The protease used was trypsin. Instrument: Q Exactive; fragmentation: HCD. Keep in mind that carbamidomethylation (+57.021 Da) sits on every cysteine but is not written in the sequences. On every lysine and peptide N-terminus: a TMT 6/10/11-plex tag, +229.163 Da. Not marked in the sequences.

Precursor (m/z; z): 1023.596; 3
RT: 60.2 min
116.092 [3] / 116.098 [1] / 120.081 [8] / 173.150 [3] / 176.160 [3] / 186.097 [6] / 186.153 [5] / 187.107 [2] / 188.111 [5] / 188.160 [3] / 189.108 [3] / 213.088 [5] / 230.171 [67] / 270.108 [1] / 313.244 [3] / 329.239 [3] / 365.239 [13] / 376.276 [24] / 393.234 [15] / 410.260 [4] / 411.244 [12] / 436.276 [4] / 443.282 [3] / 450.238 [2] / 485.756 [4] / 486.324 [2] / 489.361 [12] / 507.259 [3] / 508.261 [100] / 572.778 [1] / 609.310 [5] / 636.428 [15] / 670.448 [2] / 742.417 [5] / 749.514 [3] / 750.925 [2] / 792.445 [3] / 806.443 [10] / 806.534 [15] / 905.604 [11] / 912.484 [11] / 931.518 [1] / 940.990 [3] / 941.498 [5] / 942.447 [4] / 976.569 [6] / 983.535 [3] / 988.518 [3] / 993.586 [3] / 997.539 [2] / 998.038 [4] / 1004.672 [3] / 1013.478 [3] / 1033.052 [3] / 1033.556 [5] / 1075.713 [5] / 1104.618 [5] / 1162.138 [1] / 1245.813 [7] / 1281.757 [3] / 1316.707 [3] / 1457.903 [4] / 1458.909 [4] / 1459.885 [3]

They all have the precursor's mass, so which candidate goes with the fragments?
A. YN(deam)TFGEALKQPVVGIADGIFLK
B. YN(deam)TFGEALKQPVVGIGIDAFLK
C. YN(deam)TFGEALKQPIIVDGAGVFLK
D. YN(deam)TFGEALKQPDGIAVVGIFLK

Option: D; peptide: YN(deam)TFGEALKQPDGIAVVGIFLK. Matched fragment ions of the b and y series: 13 for A, 11 for B, 11 for C and 21 for D.

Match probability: 0.99
Assignments:
508.261,b2
230.171,intact tag
376.276,y1
393.234,b1
806.534,y5
636.428,y3
365.239,a1
489.361,y2
905.604,y6
912.484,b12++
806.443,b10++
120.081,imm(F)
1245.813,y10
213.088,internal PD
941.498,b13++ M+1
742.417,b9++
1033.556,b15++ M+1
1075.713,y8
609.310,b3
942.447,b6
1458.909,y12 M+1
1457.903,y12
998.038,b14++ M+1
1013.478,b7
1033.052,b15++
749.514,y4
1004.672,y7
940.990,b13++
670.448,internal ALKQ
997.539,b14++
486.324,internal KQ
270.108,internal PDG